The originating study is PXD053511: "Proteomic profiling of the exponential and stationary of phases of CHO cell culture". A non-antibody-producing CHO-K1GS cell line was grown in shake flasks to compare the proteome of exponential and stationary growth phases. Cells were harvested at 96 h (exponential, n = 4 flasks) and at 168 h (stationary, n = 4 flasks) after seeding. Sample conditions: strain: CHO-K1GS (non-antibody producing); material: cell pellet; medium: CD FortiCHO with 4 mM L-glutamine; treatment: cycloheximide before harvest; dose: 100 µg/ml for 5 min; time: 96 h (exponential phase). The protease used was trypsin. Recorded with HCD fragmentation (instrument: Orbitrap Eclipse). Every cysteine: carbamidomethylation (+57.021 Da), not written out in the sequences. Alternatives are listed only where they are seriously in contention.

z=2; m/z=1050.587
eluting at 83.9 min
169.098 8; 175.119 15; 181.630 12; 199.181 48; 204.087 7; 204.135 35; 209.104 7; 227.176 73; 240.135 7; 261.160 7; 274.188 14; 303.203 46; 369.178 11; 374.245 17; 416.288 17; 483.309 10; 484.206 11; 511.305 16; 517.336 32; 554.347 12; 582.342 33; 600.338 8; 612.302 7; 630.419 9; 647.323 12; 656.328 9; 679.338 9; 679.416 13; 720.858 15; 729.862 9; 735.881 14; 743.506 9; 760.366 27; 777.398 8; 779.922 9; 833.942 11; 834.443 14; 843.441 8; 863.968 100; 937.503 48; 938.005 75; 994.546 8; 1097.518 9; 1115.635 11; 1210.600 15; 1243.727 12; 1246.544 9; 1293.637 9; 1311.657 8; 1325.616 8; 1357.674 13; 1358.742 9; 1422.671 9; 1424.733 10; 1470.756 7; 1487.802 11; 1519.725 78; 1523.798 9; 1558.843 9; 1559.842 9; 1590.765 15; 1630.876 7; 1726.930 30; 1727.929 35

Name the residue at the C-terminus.
K, lysine.

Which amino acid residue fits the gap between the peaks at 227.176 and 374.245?
Here the gap is 147.069, a match for phenylalanine (F) with its residue mass of 147.068.

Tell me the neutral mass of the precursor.
2099.159 Da, obtained as 2 × (m/z − 1.00728).

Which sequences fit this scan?
* IIFPAAEDKEQDLITIVGK (very strong)

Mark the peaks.
169.10 = int(PA), 199.18 = a2, 204.14 = y2, 227.18 = b2, 240.14 = int(PAA), 261.16 = int(IF), 303.20 = y3, 369.18 = int(PAAE), 374.25 = b3, 416.29 = y4, 484.21 = int(PAAED), 517.34 = y5, 612.30 = int(PAAEDK), 630.42 = y6, 679.34 = b12 2+, 735.88 = b13 2+, 743.51 = y7, 779.92 = y14 2+, 833.94 = b15-H2O 2+, 834.44 = b15-H2O 2+ iso1, 863.97 = y16 2+, 937.50 = y17 2+, 938.01 = y17 2+ iso1, 1115.64 = y10, 1243.73 = y11, 1357.67 = b12, 1470.76 = b13, 1487.80 = y13, 1558.84 = y14, 1559.84 = y14 iso1, 1726.93 = y16, 1727.93 = y16 iso1